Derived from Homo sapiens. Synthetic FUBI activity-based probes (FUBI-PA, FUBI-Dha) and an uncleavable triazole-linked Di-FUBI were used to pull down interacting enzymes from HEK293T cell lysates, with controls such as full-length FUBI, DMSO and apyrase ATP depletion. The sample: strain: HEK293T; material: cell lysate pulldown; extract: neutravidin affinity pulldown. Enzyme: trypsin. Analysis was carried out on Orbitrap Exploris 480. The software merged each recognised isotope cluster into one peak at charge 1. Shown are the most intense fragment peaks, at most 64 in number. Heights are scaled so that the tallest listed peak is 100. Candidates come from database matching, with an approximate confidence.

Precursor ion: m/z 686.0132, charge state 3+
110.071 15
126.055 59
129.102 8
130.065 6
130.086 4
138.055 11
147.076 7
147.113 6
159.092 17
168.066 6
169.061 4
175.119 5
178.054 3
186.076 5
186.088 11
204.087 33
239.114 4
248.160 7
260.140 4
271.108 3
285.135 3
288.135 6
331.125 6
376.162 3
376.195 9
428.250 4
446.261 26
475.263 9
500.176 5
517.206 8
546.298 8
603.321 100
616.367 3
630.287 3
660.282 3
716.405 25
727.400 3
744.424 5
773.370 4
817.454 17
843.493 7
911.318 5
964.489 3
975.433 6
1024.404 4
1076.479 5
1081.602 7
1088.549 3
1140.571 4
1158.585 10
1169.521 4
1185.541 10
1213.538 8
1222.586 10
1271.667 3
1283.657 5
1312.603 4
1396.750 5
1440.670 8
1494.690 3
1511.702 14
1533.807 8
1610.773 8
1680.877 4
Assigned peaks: 147.11 y1 +K | 248.16 y2 +T | 446.26 y4 +PT | 616.37 y6 +AV | 744.42 y7 +Q | 843.49 y8 +V | 1081.60 y10 +TH | 1283.66 y12 +SD | 1396.75 y13 +I | 1533.81 y14 +H | 1680.88 y15 +F | 186.09 b2 +GQ | 376.16 b3 +W(kyn) | 660.28 b5 +FH | 773.37 b6 +I | 975.43 b8 +SD | 1076.48 b9 +T | 1213.54 b10 +H | 1312.60 b11 +V | 1440.67 b12 +Q | 1511.70 b13 +A | 1610.77 b14 +V | 129.10 y1-H2O | 130.09 y1-NH3 | 428.25 y4-H2O | 727.40 y7-NH3 | 169.06 b2-NH3 | 1494.69 b13-NH3 | 1185.54 a10 | 110.07 imm H | 159.09 imm W
Possible peptides:
- GQW(kyn)FHISDTHVQAVPTTK: highly likely
Chemical formula: C92H138N26O28; Calculated mass: 2055.0174 Da; Intensity explained: 36%; Protein match: Ubiquitin carboxyl-terminal hydrolase 16 (USP16, Q9Y5T5); Location: 791-808; Taxon: Homo sapiens; Neutral mass: 2055.018 Da; Order taken from the database: G1-Q2, S7-D8, P15-T16